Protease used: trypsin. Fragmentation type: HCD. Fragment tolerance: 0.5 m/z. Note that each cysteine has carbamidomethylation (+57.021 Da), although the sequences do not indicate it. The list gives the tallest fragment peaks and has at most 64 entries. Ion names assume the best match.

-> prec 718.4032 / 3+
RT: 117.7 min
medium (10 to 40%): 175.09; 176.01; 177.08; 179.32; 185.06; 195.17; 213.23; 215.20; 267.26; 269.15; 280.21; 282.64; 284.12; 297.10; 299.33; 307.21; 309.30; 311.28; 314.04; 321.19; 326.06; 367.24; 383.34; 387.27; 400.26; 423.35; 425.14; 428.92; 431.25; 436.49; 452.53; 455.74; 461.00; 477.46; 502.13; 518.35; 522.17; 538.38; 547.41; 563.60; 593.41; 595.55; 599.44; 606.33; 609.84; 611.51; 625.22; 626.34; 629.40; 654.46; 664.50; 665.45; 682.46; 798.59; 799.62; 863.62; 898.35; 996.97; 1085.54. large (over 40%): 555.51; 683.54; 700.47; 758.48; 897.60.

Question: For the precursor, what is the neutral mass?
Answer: 2152.188 Da, where the mass equals 3 times (m/z − 1.00728).

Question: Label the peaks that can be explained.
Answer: y1 = 175.09; b3 = 284.12; y3 = 387.27; y5-NH3 = 538.38; y5 = 555.51; b6-H2O = 593.41; y11++ = 606.33; b6 = 611.51; y6 = 683.54; b7 = 758.48; y7 = 798.59; y7 isotope = 799.62; y8 = 897.60

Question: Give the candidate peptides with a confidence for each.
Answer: PADLTLFLAQSVVDQPALVR
Certainty: secure

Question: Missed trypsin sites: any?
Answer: None were missed.